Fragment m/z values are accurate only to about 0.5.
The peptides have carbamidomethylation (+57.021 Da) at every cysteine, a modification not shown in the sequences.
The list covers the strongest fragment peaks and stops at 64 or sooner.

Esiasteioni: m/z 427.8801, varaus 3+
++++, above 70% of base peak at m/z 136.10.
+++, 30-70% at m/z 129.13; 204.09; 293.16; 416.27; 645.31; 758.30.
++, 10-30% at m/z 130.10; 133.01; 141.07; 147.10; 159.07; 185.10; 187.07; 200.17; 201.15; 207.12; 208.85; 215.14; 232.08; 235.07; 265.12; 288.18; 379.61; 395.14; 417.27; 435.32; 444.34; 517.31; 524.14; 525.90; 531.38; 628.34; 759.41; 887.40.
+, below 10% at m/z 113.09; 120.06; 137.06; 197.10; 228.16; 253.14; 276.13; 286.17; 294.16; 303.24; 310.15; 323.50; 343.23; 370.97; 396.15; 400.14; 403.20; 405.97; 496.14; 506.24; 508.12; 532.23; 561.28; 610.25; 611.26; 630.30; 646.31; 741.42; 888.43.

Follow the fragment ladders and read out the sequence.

The precursor at m/z 427.8801 with charge 3+ has a neutral mass of 1280.618 Da.

y series | from C-terminus | start H2O + H+ (19.018):
y1 147.10: +128.08 = K/Q
y2 303.24: +156.14 = R
y3 416.27: +113.03 = L/I
y4 531.38: +115.11 = D
y5 645.31: +113.93 = N
y6 758.30: +112.99 = L/I
y7 887.40: +129.10 = E
Mass difference, last y ion to MH+: 394.23 = a gap, not read here

b ladder from the N-terminus, baseline proton = 1.007:
b2 232.08: +231.07 = tentatively A + C(+57.02), order unknown
b3 395.14: +163.06 = Y
b4 524.14: +129.00 = E

That gives <231.07>YELNDLR(K/Q); these steps do not settle the rest. L is written for L/I.

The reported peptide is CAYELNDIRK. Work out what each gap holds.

231.07 Da is C[+57.0215]A, whose residues add up to 231.068.
Whole peptide: calculated 1280.618 Da, measured 1280.618.

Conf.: very high
Assigned peaks:
129.13: y1-H2O
133.01: a1
136.10: imm Y
147.10: y1
204.09: a2
208.85: y3^2
232.08: b2
286.17: y2-NH3
303.24: y2
310.15: b5-H2O^2
323.50: y5^2
395.14: b3
396.15: b3 isotope
416.27: y3
417.27: y3 isotope
444.34: y7^2
496.14: a4
506.24: b4-H2O
524.14: b4
525.90: y8^2
531.38: y4
532.23: y4 isotope
561.28: y9^2
628.34: y5-NH3
645.31: y5
646.31: y5 isotope
741.42: y6-NH3
758.30: y6
759.41: y6 isotope
887.40: y7
888.43: y7 isotope